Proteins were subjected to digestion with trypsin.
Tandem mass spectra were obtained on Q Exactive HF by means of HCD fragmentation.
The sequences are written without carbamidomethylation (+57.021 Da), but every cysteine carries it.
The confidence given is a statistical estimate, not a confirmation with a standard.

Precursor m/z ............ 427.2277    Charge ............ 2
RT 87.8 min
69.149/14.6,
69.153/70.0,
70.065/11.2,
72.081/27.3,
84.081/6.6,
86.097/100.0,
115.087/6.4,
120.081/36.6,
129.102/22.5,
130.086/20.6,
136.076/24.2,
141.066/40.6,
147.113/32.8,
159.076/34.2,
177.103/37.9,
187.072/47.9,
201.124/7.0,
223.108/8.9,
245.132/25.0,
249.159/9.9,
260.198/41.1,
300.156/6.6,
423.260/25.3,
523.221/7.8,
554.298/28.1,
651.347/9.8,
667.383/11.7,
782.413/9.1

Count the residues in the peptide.
Length: 7 residues.

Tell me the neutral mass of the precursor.
By the relation M = (m/z − 1.00728) × 2, M is 852.441 Da.

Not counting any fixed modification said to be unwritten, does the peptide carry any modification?
No.

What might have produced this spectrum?
ADLMYLK, almost certain

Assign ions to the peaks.
84.08 K-NH3 immonium, 86.10 L/I immonium, 129.10 y1-H2O+, 130.09 y1-NH3+, 136.08 Y immonium, 147.11 y1+, 159.08 a2+, 187.07 b2+, 245.13 LM internal, 260.20 y2+, 300.16 b3+, 423.26 y3+, 523.22 DLMY internal, 554.30 y4+, 667.38 y5+, 782.41 y6+

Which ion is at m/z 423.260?
m/z: 423.260 | Ion: y3+ | Description: the last 3 residues (YLK), charge 1+

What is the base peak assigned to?
Peak m/z 86.097 -> L/I immonium: the immonium ion of leucine or isoleucine.

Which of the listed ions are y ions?
y1, y2, y3, y4, y5 and y6.

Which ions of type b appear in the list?
b2 and b3.